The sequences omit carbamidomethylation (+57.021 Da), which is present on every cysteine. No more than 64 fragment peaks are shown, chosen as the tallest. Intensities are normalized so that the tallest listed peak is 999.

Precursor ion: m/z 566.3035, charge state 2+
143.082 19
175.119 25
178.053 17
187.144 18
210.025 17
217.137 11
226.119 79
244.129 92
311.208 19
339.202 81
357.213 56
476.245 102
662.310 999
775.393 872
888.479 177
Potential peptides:
1) (carb)-VTILGETAER - 0.85
Modifications: carbamylation on the N-terminus | Chemical formula: C47H82N14O18 | Theoretical neutral mass: 1130.5932 Da | Precursor error: -0.6 ppm | Matched intensity: 97% | Bonds covered: 6 of 9 | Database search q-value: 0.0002 | Source protein: Spectrin alpha chain, erythrocytic 1 (SPTA1, P02549) | Protein positions: 1239-1248
Ion assignments: b1 = 143.082; y1 = 175.119; b2-18 = 226.119; b2 = 244.129; b3-18 = 339.202; b3 = 357.213; y4 = 476.245; y6 = 662.310; y7 = 775.393; y8 = 888.479

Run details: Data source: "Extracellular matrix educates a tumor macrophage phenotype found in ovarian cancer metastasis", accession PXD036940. Species sampled: Homo sapiens. Sample conditions: clinical group: ovarian cancer metastasis; extract: ECM enrichment, urea solubilization, trypsin digest. Digest: trypsin. Which instrument? Q Exactive.